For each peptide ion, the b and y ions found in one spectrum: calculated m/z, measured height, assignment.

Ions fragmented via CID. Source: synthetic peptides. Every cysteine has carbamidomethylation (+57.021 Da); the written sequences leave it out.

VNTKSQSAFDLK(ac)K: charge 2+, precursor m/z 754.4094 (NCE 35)
315.166 6 b3+
317.218 13 y2+
425.737 9 y7++
430.302 31 y3+
443.261 2 b4+
482.248 1 b9++
530.293 7 b5+
533.282 1 y9++
545.329 18 y4+
596.304 1 b11++
597.330 16 y10++
647.854 40 y11++
658.352 8 b6+
681.357 4 b12++
692.398 18 y5+
704.875 17 y12++
745.384 79 b7+
763.435 12 y6+
816.421 7 b8+
850.467 32 y7+
963.489 10 b9+
978.525 15 y8+
1065.557 100 y9+
1078.516 31 b10+
1191.600 9 b11+
1193.652 10 y10+
1294.700 8 y11+
1361.706 22 b12+

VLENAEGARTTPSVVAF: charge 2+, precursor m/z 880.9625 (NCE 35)
336.192 4 y3+
342.202 1 b3+
435.260 1 y4+
456.245 1 b4+
527.282 4 b5+
553.304 1 y11++
571.794 2 b11++
619.345 48 y6+
620.320 13 b12++
653.344 2 y13++
656.325 6 b6+
663.836 5 b13++
710.365 3 y14++
713.346 48 b7+
720.393 7 y7+
762.904 91 b15++
774.886 6 y15++
784.384 14 b8+
798.423 100 b16++
821.440 7 y8+
831.428 3 y16++
940.485 16 b9+
977.541 16 y9+
1041.532 11 b10+
1048.579 3 y10+
1105.600 13 y11+
1142.580 84 b11+
1234.643 7 y12+
1239.633 1 b12+
1305.680 2 y13+
1326.665 5 b13+
1419.723 2 y14+
1425.733 29 b14+
1524.802 4 b15+

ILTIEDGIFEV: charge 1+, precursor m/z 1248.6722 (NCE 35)
441.307 8 b4+
570.350 2 b5+
679.330 6 y6+
685.377 26 b6+
742.398 50 b7+
808.372 12 y7+
855.482 84 b8+
921.456 7 y8+
1002.551 67 b9+
1022.504 14 y9+
1131.593 100 b10+
1135.588 14 y10+

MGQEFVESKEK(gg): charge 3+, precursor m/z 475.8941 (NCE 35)
189.069 5 b2+
259.650 4 y3++
261.156 10 y1+
303.166 18 y4++
317.128 8 b3+
367.688 18 y5++
390.198 14 y2+
417.222 23 y6++
446.170 27 b4+
490.756 9 y7++
518.293 28 y3+
555.277 11 y8++
583.263 11 b10++
593.239 100 b5+
605.325 77 y4+
619.307 21 y9++
647.817 77 y10++
692.307 41 b6+
734.368 82 y5+
821.350 7 b7+
833.436 4 y6+

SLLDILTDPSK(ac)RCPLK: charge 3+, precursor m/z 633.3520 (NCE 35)
201.123 5 b2+
314.207 3 b3+
429.234 5 b4+
514.289 18 y8++
542.318 8 b5+
571.803 10 y9++
622.327 26 y10++
655.403 5 b6+
678.869 47 y11++
735.411 12 y12++
756.450 2 b7+
792.924 34 y13++
849.466 100 y14++
871.477 2 b8+

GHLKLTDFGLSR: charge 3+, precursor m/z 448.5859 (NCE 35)
175.119 7 y1+
195.088 33 b2+
216.632 2 y4++
262.151 16 y2+
275.179 2 b5++
290.166 14 y5++
308.172 11 b3+
325.703 8 b6++
347.680 7 y6++
375.235 24 y3+
383.216 48 b7++
398.203 2 y7++
432.257 84 y4+
436.267 18 b4+
456.751 7 b8++
485.261 3 b9++
518.793 26 y9++
541.803 19 b10++
549.351 19 b5+
575.335 100 y10++
579.325 62 y5+
585.319 9 b11++
643.864 2 y11++
650.398 8 b6+
694.352 18 y6+
765.425 9 b7+
795.400 4 y7+
908.484 7 y8+

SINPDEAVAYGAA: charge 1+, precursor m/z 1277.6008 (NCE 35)
527.246 3 b5+
551.282 1 y6+
622.320 1 y7+
656.289 1 b6+
727.326 3 b7+
751.362 1 y8+
826.394 12 b8+
897.431 13 b9+
963.442 20 y10+
1060.495 54 b10+
1077.485 8 y11+
1117.516 25 b11+
1188.553 100 b12+
1190.569 1 y12+

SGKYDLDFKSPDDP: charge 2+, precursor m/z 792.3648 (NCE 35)
273.156 5 b3+
436.219 21 b4+
443.177 3 y4+
463.716 2 b8++
530.209 78 y5+
551.246 32 b5+
571.280 8 b10++
574.759 3 y10++
656.291 2 y11++
658.304 43 y6+
664.330 49 b6+
677.320 3 b12++
720.338 25 y12++
734.833 3 b13++
748.849 8 y13++
779.357 71 b7+
805.373 71 y7+
920.400 40 y8+
926.425 56 b8+
1033.484 35 y9+
1054.520 100 b9+
1148.511 30 y10+
1238.605 2 b11+
1311.574 33 y11+

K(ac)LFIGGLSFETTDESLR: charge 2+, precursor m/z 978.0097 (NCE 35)
284.197 7 b2+
375.235 8 y3+
431.265 51 b3+
504.278 13 y4+
544.349 16 b4+
601.371 10 b5+
618.337 1 b11++
619.305 10 y5+
658.392 13 b6+
706.339 2 y13++
720.352 15 y6+
726.374 4 b13++
762.881 2 y14++
771.476 26 b7+
821.400 28 y7+
836.415 27 y15++
858.508 12 b8+
892.957 2 y16++
950.443 32 y8+
1005.577 6 b9+
1097.511 36 y9+
1134.619 12 b10+
1184.543 73 y10+
1235.667 5 b11+
1297.627 13 y11+
1336.715 4 b12+
1354.649 32 y12+
1411.670 100 y13+
1451.742 4 b13+
1524.754 29 y14+
1580.784 3 b14+
1671.822 19 y15+
1780.900 2 b16+

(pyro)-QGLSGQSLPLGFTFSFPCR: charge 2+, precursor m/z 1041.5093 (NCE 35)
369.177 4 b4+
426.198 4 b5+
432.202 23 y3+
554.257 15 b6+
559.758 2 y9++
579.271 10 y4+
616.300 1 y10++
641.289 8 b7+
664.826 3 y11++
666.303 15 y5+
721.368 3 y12++
754.373 13 b8+
813.371 13 y6+
828.914 3 y14++
851.426 4 b9+
857.424 7 y15++
900.941 6 y16++
914.419 21 y7+
957.483 3 y17++
964.510 9 b10+
985.993 4 y18++
1021.531 5 b11+
1061.487 5 y8+
1118.509 20 y9+
1168.600 12 b12+
1231.593 2 y10+
1269.647 8 b13+
1328.646 100 y11+
1416.716 4 b14+
1441.730 5 y12+
1503.748 4 b15+
1528.762 5 y13+
1650.816 3 b16+
1907.900 2 b18+